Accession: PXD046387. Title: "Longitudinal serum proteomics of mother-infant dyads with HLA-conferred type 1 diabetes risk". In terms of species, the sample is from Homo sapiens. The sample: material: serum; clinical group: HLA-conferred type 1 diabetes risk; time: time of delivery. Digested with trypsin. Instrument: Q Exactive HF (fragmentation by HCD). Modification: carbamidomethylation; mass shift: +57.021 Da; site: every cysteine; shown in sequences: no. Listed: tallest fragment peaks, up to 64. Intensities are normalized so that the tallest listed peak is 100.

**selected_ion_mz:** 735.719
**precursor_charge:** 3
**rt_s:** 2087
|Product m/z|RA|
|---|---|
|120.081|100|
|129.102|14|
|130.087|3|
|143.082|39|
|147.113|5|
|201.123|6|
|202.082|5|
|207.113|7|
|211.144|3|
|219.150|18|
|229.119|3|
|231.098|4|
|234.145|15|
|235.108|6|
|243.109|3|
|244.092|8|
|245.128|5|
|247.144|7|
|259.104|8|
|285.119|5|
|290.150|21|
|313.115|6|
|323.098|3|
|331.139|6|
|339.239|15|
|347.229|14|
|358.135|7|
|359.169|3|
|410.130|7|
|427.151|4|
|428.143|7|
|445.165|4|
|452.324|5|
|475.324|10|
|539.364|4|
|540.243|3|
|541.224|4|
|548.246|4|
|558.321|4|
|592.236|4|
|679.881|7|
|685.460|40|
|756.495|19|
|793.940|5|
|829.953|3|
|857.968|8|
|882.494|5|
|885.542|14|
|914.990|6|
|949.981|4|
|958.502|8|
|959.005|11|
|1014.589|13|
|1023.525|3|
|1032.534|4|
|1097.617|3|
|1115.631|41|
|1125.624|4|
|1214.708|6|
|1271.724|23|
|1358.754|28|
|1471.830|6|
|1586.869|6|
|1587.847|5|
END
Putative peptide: [Carbamyl]-VFSNGADLSGVTEEAPLKLSK, 80%
Precursor neutral mass: 2204.135 Da
Annotated peaks: 120.08 (Imm-F); 129.10 (y1-H2O); 130.09 (y1-NH3); 143.08 (b1); 147.11 (y1); 201.12 (int. LS); 202.08 (int. SN); 207.11 (int. FS-CO); 211.14 (int. PL); 229.12 (int. DL); 231.10 (int. TE); 234.15 (y2); 235.11 (int. FS); 243.11 (int. NGA); 244.09 (int. GAD); 259.10 (int. SNG); 290.15 (b2); 339.24 (int. PLK); 347.23 (y3); 358.14 (int. NGAD); 359.17 (b3-H2O); 452.32 (int. PLKL); 475.32 (y4); 548.25 (b5); 558.32 (y10²⁺); 679.88 (y13²⁺); 685.46 (y6); 756.50 (y7); 793.94 (y15²⁺); 857.97 (y17²⁺); 885.54 (y8); 914.99 (y18²⁺); 949.98 (y19-NH3²⁺); 958.50 (y19²⁺); 959.01 (y19²⁺ 13C); 1014.59 (y9); 1023.53 (y20-NH3²⁺); 1097.62 (y10-H2O); 1115.63 (y10); 1214.71 (y11); 1271.72 (y12); 1358.75 (y13); 1471.83 (y14); 1586.87 (y15)